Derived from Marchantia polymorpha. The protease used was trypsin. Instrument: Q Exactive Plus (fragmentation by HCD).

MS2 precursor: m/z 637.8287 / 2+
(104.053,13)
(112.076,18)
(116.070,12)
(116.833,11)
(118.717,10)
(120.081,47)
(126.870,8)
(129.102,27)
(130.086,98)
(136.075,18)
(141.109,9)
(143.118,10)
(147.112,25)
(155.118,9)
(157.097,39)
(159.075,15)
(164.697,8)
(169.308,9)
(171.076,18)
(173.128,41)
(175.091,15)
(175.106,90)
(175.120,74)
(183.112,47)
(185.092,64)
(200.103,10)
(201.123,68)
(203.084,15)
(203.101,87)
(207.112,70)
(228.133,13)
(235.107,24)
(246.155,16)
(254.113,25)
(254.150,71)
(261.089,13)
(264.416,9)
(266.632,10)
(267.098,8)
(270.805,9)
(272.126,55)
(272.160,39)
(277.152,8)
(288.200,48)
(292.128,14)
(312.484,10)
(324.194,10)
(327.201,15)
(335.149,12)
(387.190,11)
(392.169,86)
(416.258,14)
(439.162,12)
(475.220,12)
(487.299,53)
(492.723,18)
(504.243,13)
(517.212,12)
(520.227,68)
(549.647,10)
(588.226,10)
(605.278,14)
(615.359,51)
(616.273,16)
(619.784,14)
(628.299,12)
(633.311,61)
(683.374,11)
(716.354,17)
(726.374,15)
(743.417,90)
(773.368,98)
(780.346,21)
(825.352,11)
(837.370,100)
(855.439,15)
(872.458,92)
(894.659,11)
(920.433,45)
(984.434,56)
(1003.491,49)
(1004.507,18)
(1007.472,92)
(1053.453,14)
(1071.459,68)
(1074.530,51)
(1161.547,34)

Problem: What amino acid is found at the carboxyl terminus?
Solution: That is arginine (R).

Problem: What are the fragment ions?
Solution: 175.12 [y1+], 288.20 [y2+], 416.26 [y3+], 487.30 [y4+], 615.36 [y5+], 743.42 [y6+], 872.46 [y7+], 1003.49 [y8+], 1074.53 [y9+], 1161.55 [y10+], 201.12 [b2+], 272.16 [b3+], 855.44 [y7-NH3+], 183.11 [b2-H2O+], 254.15 [b3-H2O+], 173.13 [a2+], 104.05 [imm(M)]

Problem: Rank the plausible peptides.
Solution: LSAMEQQAQLR
Confidence: 0.99
Apparently also in the isolation window: TTSFGM(ox)LQGC(cam)R, 2+, precursor 637.29. Ions: 203.10 [b2+], 335.15 [y2+], 392.17 [y3+], 520.23 [y4+], 633.31 [y5+], 780.35 [y6+], 837.37 [y7+], 984.43 [y8+]